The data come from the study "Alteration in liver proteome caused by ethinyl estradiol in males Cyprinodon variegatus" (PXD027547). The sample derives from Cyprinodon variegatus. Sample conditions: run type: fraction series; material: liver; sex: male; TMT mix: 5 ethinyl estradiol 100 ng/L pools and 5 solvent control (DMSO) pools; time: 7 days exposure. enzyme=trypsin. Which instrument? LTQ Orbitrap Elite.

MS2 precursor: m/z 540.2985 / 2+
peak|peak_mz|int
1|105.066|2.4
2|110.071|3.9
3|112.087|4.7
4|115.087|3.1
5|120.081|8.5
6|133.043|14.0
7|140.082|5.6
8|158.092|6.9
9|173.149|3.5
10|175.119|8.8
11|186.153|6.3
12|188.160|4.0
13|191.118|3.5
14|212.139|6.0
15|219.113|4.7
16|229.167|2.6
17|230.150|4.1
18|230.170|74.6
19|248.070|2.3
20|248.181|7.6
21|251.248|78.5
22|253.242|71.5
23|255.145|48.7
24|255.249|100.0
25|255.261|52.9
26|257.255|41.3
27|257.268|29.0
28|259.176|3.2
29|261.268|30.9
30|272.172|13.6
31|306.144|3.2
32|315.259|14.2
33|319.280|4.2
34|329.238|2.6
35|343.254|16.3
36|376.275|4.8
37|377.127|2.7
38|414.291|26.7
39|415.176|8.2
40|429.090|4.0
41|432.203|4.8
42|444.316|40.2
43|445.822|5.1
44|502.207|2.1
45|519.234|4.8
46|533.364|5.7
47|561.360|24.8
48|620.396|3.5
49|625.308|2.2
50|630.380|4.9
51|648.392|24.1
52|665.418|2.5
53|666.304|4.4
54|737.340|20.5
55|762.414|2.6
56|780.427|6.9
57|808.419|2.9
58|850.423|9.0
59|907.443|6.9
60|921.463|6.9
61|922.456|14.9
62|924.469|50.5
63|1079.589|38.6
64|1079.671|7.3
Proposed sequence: (tmt)-IAFSC(cam)PR (prob. 0.99)
Molecular formula: C45[13C]4H79N12[15N]O12S; Error: +2.6 ppm; Intensity explained: 39%; Bonds covered: 6 of 6; Source protein: Glyoxalase domain-containing protein 4 (A0A3Q2G1X4); Protein positions: 202-208; Species: Cyprinodon variegatus
Peak assignments: R-NH3 immonium (112.087), F immonium (120.081), C(cam) immonium (133.043), y1-NH3 (158.092), y1 (175.119), intact tag (230.170), y2-NH3 (255.145), y2 (272.172), internal-AFS (306.144), a1 (315.259), b1 (343.254), b2 (414.291), y3-NH3 (415.176), y3 (432.203), y4-NH3 (502.207), y4 (519.234), a3 (533.364), b3 (561.360), a4 (620.396), b4-H2O (630.380), b4 (648.392), y5 (666.304), y6 (737.340), a5 (780.427), b5 (808.419), precursor (1079.589)